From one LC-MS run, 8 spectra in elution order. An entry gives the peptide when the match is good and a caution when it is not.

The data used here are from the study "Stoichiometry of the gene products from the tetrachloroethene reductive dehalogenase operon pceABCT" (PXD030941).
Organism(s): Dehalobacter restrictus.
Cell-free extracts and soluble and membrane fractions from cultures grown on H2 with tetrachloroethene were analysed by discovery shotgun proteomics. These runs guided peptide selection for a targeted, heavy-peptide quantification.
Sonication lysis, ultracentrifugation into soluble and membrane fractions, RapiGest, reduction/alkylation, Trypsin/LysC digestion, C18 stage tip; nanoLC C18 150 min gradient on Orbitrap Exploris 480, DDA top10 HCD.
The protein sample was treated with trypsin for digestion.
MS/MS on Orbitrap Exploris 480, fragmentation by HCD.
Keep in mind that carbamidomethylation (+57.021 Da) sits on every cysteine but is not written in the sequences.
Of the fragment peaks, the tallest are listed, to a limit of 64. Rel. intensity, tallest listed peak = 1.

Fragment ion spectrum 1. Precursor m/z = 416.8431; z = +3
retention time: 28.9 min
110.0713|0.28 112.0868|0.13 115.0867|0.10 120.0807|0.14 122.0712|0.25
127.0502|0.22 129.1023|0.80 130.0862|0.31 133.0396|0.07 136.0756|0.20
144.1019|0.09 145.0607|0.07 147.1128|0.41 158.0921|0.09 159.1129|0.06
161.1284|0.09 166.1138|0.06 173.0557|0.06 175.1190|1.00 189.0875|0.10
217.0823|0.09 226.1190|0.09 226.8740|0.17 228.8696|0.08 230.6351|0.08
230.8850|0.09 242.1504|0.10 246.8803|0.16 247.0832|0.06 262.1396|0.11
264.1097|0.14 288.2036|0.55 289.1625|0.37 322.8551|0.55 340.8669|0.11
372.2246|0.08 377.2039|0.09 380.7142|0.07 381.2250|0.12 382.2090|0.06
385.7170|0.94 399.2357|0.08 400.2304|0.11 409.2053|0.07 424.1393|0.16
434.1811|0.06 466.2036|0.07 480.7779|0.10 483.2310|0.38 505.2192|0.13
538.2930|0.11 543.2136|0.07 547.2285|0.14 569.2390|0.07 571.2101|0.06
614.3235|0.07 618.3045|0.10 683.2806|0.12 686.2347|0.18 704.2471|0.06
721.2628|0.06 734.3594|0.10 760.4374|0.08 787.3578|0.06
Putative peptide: unknown

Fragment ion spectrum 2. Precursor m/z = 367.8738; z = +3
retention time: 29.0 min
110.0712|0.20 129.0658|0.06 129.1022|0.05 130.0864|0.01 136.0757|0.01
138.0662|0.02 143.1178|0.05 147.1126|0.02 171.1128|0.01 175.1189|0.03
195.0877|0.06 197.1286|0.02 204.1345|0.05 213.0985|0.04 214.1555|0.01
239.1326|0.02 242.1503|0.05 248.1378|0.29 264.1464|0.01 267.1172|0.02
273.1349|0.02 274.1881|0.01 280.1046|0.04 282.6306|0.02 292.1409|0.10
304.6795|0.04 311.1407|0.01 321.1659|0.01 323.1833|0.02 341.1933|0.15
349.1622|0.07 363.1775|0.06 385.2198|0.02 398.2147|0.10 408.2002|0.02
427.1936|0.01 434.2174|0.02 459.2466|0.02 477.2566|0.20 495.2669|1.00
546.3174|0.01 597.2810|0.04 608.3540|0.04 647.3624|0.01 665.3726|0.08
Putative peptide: no reliable match
Seems to contain ions of: AGLPGHGK, 2+, precursor 368.71. Ions: 129.0658 b2, 147.1126 y1, 204.1345 y2, 242.1503 b3, 341.1933 y3, 398.2147 y4, 495.2669 y5, 608.3540 y6, 665.3726 y7

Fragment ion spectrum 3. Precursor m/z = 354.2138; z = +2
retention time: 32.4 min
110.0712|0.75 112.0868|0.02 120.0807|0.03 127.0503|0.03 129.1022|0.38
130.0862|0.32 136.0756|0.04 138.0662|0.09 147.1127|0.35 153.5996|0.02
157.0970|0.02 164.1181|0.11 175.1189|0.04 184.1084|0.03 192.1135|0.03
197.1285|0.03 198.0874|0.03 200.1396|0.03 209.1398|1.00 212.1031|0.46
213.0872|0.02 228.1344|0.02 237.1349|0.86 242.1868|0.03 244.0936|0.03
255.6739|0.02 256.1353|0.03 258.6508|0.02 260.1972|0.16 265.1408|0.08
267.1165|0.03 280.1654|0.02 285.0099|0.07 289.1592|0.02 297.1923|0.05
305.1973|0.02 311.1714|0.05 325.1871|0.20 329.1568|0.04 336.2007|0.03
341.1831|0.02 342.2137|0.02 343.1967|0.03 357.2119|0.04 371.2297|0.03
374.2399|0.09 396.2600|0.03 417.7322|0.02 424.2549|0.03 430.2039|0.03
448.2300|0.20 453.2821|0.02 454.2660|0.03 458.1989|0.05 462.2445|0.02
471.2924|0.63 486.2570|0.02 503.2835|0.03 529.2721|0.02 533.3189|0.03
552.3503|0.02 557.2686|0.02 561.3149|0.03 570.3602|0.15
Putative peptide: unidentified

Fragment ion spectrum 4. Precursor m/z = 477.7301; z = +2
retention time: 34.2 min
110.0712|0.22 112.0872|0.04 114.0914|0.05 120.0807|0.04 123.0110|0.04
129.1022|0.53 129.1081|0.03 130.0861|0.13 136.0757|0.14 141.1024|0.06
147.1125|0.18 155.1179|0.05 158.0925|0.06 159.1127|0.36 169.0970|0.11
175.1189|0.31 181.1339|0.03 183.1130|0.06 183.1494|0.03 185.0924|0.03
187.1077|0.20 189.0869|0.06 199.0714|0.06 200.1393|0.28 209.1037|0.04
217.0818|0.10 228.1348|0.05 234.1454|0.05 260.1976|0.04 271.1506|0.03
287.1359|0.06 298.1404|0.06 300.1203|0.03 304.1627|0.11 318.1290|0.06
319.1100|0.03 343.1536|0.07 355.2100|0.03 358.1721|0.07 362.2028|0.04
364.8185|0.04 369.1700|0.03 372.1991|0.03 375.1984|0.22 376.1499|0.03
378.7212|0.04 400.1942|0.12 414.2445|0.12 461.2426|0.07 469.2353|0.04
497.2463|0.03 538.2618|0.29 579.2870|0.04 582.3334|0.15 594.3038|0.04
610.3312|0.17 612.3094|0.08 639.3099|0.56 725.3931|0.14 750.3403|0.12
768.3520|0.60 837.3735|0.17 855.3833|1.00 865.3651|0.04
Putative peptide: VSETYAER
Conf.: secure
Theoretical neutral mass: 953.4454 Da
Precursor error: +0.2 ppm
Source protein: UbiD family decarboxylase (GQ588_10250, A0A857DJ56)
Labelled peaks: 112.0872 immonium R-NH3, 136.0757 immonium Y, 158.0925 y1-NH3, 159.1127 a2, 169.0970 b2-H2O, 175.1189 y1, 187.1077 b2, 189.0869 internal-SE-CO, 199.0714 internal-SE-H2O, 217.0818 internal-SE, 287.1359 y2-NH3, 298.1404 b3-H2O, 300.1203 internal-SET-H2O, 304.1627 y2, 318.1290 internal-SET, 358.1721 y3-NH3, 375.1984 y3, 538.2618 y4, 639.3099 y5, 750.3403 y6-H2O, 768.3520 y6, 837.3735 y7-H2O, 855.3833 y7

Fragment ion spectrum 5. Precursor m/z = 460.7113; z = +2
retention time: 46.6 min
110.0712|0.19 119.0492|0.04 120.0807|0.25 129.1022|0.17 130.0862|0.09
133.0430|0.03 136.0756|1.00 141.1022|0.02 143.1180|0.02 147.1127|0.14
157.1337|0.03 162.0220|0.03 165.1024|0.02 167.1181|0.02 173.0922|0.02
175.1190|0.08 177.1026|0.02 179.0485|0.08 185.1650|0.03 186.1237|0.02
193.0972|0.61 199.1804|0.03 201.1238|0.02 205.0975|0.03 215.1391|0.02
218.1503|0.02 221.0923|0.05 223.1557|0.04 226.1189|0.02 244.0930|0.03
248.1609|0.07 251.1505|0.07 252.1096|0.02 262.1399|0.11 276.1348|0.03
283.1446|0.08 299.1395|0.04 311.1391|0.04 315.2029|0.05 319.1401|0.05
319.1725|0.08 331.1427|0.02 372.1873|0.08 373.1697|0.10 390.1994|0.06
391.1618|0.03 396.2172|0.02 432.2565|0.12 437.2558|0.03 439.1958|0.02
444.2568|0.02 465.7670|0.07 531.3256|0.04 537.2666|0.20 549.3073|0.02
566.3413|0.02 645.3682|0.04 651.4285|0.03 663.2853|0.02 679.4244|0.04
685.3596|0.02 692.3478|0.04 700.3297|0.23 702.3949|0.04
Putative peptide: GYYFQDK
Conf.: probable
Theoretical neutral mass: 919.4076 Da
Precursor error: +0.5 ppm
Source protein: Acetylornithine aminotransferase (argD, A0A857DKM6)
Labelled peaks: 120.0807 immonium F, 129.1022 y1-H2O, 130.0862 y1-NH3, 136.0756 immonium Y, 147.1127 y1, 193.0972 a2, 221.0923 b2, 244.0930 internal-QD, 262.1399 y2, 276.1348 internal-FQ, 283.1446 internal-YF-CO, 311.1391 internal-YF, 372.1873 y3-H2O, 373.1697 y3-NH3, 390.1994 y3, 391.1618 internal-FQD, 439.1958 internal-YFQ, 537.2666 y4, 700.3297 y5

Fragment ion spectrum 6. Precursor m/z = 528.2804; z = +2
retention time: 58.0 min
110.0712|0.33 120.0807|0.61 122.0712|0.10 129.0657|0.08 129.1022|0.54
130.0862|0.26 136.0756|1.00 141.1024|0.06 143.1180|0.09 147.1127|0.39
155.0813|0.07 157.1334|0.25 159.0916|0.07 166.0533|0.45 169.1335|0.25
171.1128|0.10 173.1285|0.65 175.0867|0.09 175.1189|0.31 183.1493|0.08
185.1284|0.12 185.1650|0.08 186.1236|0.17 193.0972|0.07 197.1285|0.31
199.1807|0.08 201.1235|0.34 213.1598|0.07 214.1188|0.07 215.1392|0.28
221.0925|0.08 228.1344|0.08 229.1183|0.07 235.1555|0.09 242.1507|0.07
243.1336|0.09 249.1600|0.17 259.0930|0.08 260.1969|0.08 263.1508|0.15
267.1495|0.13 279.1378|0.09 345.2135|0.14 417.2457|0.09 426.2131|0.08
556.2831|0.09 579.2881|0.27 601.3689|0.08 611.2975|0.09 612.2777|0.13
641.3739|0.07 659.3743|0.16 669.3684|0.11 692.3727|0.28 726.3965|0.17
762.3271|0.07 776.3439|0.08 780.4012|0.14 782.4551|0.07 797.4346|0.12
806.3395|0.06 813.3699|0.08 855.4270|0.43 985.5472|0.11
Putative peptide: SLYIEQFR
Conf.: favoured
Labelled peaks: 120.0807 immonium F, 136.0756 immonium Y, 173.1285 a2, 175.1189 y1, 201.1235 b2, 579.2881 y4, 692.3727 y5
Further peaks fit a co-eluting peptide: GVNREILAQALAQAK, 3+, precursor 527.97. Ions: 147.1127 y1, 417.2457 y4, 556.2831 b5, 601.3689 y6, 669.3684 b6, 782.4551 b7

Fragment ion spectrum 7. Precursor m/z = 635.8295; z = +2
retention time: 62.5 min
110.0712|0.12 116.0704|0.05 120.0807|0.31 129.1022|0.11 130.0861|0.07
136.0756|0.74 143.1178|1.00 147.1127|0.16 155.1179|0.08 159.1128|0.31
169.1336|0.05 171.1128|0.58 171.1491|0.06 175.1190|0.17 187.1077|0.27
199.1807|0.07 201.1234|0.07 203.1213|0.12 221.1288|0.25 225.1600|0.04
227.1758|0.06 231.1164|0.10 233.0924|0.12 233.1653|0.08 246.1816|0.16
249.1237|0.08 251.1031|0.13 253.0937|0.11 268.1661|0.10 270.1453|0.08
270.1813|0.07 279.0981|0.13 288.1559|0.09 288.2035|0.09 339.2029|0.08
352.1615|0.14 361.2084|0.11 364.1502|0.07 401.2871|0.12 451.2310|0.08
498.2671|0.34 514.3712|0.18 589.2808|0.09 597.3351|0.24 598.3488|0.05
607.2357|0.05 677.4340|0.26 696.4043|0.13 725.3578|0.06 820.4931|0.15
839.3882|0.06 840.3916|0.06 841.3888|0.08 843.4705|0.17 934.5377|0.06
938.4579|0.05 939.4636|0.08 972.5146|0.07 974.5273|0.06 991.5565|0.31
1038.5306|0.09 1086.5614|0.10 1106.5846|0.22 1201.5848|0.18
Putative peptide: no confident match
Seems to contain ions of: AVVSVTFDNEFVVHDVK, 3+, precursor 635.66. Ions: 147.1127 y1, 171.1128 b2, 246.1816 y2, 270.1813 b3, 361.2084 y3, 498.2671 y4, 597.3351 y5, 696.4043 y6, 843.4705 y7, 972.5146 y8, 1086.5614 y9, 1201.5848 y10

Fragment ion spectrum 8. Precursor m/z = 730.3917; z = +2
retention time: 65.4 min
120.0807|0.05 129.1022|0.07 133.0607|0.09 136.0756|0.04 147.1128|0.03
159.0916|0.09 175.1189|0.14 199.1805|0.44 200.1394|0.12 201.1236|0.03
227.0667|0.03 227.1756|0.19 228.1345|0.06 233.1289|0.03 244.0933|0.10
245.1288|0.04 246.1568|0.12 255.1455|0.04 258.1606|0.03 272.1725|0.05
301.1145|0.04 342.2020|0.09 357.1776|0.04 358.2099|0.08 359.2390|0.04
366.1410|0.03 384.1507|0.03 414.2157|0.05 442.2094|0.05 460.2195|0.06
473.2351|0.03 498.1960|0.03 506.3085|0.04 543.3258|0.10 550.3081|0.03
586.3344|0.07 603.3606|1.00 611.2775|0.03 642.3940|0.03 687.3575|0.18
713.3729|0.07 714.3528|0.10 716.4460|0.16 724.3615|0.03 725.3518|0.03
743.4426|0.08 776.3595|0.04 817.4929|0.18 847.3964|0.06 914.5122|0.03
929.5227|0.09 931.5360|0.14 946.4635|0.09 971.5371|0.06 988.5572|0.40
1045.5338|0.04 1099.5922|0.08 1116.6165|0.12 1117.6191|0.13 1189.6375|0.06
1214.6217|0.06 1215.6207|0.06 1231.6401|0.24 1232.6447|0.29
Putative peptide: GVNPYWTVPTLGR
Conf.: favoured
Labelled peaks: 129.1022 a2, 136.0756 immonium Y, 159.0916 immonium W, 175.1189 y1, 543.3258 y5, 642.3940 y6, 743.4426 y7, 929.5227 y8, 1189.6375 y10
Further peaks fit a co-eluting peptide: LLDQGNTIPFIAR, 2+, precursor 729.41. Ions: 227.1756 b2, 246.1568 y2, 342.2020 b3, 359.2390 y3, 506.3085 y4, 603.3606 y5, 716.4460 y6, 817.4929 y7, 931.5360 y8, 988.5572 y9, 1116.6165 y10, 1231.6401 y11